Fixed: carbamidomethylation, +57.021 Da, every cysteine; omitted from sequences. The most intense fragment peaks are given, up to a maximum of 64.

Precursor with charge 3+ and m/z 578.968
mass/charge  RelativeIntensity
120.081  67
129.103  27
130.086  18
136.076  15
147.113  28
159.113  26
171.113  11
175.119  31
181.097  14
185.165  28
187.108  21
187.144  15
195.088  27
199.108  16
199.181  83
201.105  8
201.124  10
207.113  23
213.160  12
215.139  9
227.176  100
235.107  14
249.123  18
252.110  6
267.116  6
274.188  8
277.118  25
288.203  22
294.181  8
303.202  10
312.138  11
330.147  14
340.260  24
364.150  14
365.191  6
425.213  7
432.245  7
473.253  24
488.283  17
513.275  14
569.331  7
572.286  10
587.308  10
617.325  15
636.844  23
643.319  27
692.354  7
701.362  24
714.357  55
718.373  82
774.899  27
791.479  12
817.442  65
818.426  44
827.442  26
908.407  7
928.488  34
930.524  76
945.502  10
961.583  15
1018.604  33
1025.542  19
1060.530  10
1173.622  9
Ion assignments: 120.081 = immonium F, 129.103 = y1-18, 130.086 = y1-17, 147.113 = y1, 159.113 = a2, 187.108 = b2, 303.202 = y3, 330.147 = y6-17^2, 364.150 = int SFE, 432.245 = y4, 473.253 = y8^2, 587.308 = y10^2, 636.844 = y11^2, 643.319 = b11-18^2, 692.354 = y12-18^2, 701.362 = y12^2, 774.899 = y13^2, 818.426 = y14^2, 945.502 = y8, 1060.530 = y9, 1173.622 = y10
Match: VSFEVLDIRDEEGVK, probability 0.99
PTMs: none
Chemical formula: C76H123N19O27
Calculated mass: 1733.8836 Da
Protein's organism: Myxococcus xanthus
Likely co-fragmented peptide: LLLVTEAEIR/2 at m/z 578.85, with 175.119 = y1, 227.176 = b2, 288.203 = y2, 340.260 = b3, 488.283 = y4, 617.325 = y5, 718.373 = y6, 817.442 = y7, 930.524 = y8

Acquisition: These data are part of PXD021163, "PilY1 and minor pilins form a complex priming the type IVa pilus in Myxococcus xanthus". The origin of the sample is Myxococcus xanthus DK 1622. Sample details: strain: DK1622 derivative. Protein digestion was performed with trypsin. Acquired on Q Exactive.